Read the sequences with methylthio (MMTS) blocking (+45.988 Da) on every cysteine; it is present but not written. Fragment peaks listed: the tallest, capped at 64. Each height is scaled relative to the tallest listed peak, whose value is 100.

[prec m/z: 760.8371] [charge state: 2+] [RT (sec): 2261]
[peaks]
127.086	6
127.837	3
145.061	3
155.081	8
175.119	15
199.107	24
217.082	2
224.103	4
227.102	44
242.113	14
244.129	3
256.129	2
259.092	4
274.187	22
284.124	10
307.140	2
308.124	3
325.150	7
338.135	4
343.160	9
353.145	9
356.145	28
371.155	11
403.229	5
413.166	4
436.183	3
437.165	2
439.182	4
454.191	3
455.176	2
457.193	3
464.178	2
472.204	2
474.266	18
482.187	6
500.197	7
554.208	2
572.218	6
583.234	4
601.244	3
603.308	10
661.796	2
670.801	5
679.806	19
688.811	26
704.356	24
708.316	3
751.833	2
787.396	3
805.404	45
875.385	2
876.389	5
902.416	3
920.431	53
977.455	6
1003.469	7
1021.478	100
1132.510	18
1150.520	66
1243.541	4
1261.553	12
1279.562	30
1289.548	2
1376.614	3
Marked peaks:
ion	m/z
y1	175.119
y2	274.187
y3	403.229
y4	474.266
y5	603.308
y6	704.356
y7	805.404
y8	920.431
y9	1021.478
y10	1150.520
y11	1279.562
y12	1376.614
y12 2+	688.811
b2	145.061
b3	242.113
b4	371.155
b5	500.197
b6	601.244
y7-H2O	787.396
y8-H2O	902.416
y9-H2O	1003.469
y10-H2O	1132.510
y11-H2O	1261.553
y12-H2O 2+	679.806
y13-H2O 2+	708.316
b3-H2O	224.103
b4-H2O	353.145
b5-H2O	482.187
b6-H2O	583.234
a4	343.160
a5	472.204
prec-H2O 2+	751.833
internal GP-CO	127.086
internal GP	155.081
internal PE-CO	199.107
internal TD	217.082
internal PE	227.102
internal EE	259.092
internal GPE	284.124
internal PEE-H2O	338.135
internal PEE	356.145
internal GPEE	413.166
internal PEET	457.193
internal PEETD	572.218
Best match: SGPEETDTTEAEVR (0.99)
Mods: none | Formula: C60H97N17O29 | Calculated monoisotopic mass: 1519.6638 Da | Error: -2.7 ppm | Explained intensity: 92% | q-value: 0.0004 | From protein: Uncharacterized protein (AXG93_163s1270, A0A176VCA7) | Protein positions: 502-515 | Observed mass: 1519.660 Da | Termini: one end was not made by the enzyme

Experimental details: Sample origin: Marchantia polymorpha. The peptides result from digestion with trypsin. Precursors were fragmented using HCD; instrument: Orbitrap Exploris 480.